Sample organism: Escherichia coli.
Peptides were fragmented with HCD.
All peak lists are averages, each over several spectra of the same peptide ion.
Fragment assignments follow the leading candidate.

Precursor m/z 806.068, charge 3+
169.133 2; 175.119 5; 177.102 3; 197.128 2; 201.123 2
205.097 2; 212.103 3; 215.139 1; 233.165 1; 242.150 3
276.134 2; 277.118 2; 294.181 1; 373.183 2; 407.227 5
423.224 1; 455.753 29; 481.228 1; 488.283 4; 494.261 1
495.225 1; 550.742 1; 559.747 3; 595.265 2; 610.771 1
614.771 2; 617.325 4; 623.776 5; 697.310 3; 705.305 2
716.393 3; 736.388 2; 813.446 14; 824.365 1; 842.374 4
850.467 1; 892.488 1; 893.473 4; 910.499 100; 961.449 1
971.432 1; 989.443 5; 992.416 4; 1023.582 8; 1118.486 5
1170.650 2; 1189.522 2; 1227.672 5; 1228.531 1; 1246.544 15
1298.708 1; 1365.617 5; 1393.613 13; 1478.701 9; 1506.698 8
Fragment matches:
- y1, 175.119
- y4, 488.283
- y5, 617.325
- y6, 716.393
- y7, 813.446
- y7^2, 407.227
- y8, 910.499
- y8^2, 455.753
- y9, 1023.582
- y10, 1170.650
- y11, 1227.672
- y12, 1298.708
- b3, 373.183
- b9, 842.374
- b10, 989.443
- b10^2, 495.225
- b11, 1118.486
- b11^2, 559.747
- b12, 1189.522
- b12^2, 595.265
- b13, 1246.544
- b13^2, 623.776
- b14, 1393.613
- b14^2, 697.310
- b15, 1506.698
- y8-18, 892.488
- y8-17, 893.473
- b9-18, 824.365
- b10-18, 971.432
- b11-18^2, 550.742
- b13-18, 1228.531
- b13-18^2, 614.771
- a10, 961.449
- a14, 1365.617
- a15, 1478.701
- int PV-28, 169.133
- int GF-28, 177.102
- int PV, 197.128
- int GF, 205.097
- int PN, 212.103
- int AGF, 276.134
- int FE, 277.118
- int PPV, 294.181
- int PPVE, 423.224
- int PPVEA, 494.261
Leading candidate: ESRPNGSGGFEAGFIPPVEAIER
Confidence: very high
Modifications: none
Chemical formula: C106H162N30O35
Calculated mass: 2415.1819 Da
Bond coverage: 13 of 22